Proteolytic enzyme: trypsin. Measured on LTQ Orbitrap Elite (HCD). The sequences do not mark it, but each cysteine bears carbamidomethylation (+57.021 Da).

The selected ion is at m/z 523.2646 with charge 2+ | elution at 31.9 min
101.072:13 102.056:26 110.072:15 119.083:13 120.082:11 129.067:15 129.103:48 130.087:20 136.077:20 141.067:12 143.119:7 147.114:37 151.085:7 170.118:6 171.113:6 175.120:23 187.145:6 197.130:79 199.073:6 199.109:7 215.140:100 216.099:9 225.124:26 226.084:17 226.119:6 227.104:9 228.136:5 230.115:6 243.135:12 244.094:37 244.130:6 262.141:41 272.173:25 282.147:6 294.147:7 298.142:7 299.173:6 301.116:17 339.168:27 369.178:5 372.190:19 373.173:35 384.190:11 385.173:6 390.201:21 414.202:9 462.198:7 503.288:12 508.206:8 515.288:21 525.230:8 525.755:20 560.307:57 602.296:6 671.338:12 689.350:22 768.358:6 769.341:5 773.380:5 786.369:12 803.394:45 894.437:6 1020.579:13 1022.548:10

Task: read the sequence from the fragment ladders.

The precursor, m/z 523.2646 with charge state 2+, has neutral mass 1044.515 Da.

For the y series, read from the C-terminus and start from water plus a proton (19.018):
y1 147.114: +128.096 = K
y2 262.141: +115.027 = D
y3 390.201: +128.060 = Q
y4 503.288: +113.087 = L/I
y5 560.307: +57.019 = G
y6 689.350: +129.043 = E
y7 803.394: +114.044 = N
The last y ion falls 242.13 short of MH+, which corresponds to a gap that fits E + L/I, or K + N (order open)

So far the sequence reads <242.13>NEGLQDK, with masses in place of the unread parts. Any L could be I.

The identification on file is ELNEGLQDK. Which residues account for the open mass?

Gap 242.13 -> EL (242.127)
Total: 1044.509 Da calculated, 1044.515 Da from the precursor.

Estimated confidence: 99%
Peak assignments:
- immonium Q, 101.07
- a1, 102.06
- y1-H2O, 129.10
- y1-NH3, 130.09
- int(GL-CO), 143.12
- y1, 147.11
- int(GL), 171.11
- a2, 215.14
- int(NE-CO), 216.10
- b2-H2O, 225.12
- int(NE-H2O), 226.08
- int(LN), 228.14
- b2, 243.14
- int(NE), 244.09
- y2-H2O, 244.13
- y2, 262.14
- int(GLQ), 299.17
- int(NEG), 301.12
- b3-H2O, 339.17
- y3-H2O, 372.19
- y3-NH3, 373.17
- y3, 390.20
- int(LNEG), 414.20
- y4, 503.29
- b5-H2O, 525.23
- y5, 560.31
- y6-H2O, 671.34
- y6, 689.35
- y7-NH3, 786.37
- y7, 803.39